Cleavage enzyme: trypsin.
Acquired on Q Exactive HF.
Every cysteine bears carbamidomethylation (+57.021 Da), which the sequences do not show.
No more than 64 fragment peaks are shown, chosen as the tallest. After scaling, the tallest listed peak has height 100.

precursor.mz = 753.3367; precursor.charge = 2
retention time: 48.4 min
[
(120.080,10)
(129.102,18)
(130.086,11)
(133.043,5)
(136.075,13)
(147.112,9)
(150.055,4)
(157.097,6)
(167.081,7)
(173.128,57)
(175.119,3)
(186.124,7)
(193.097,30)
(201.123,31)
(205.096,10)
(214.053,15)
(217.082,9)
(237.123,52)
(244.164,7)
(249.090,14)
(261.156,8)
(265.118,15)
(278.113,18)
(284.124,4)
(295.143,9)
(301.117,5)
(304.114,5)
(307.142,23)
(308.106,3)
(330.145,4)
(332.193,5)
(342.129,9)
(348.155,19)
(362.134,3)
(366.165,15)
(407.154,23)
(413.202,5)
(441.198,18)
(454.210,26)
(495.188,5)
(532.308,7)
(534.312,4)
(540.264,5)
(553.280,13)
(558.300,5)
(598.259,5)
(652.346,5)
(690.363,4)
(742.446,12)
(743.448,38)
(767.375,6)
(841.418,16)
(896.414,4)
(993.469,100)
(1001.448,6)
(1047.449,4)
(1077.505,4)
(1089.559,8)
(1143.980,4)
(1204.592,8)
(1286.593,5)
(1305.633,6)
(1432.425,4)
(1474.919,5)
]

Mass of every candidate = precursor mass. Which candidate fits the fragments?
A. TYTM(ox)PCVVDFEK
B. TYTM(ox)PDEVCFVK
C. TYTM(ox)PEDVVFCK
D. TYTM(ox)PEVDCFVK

Which one? C, TYTM(ox)PEDVVFCK. Number of matched b and y ions: 5 for A, 7 for B, 10 for C and 7 for D.

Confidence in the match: 0.99
Ions assigned: 993.469 = y(8), 237.123 = a(2), 454.210 = y(3), 307.142 = y(2), 348.155 = b(3)-18, 441.198 = internal PEDV, 129.102 = y(1)-18, 366.165 = b(3), 265.118 = b(2), 553.280 = y(4), 136.075 = imm(Y), 130.086 = y(1)-17, 120.080 = imm(F), 147.112 = y(1), 342.129 = internal PED, 767.375 = y(6), 133.043 = imm(C(cam)), 652.346 = y(5), 495.188 = b(4)-18, 540.264 = internal PEDVV, 896.414 = y(7)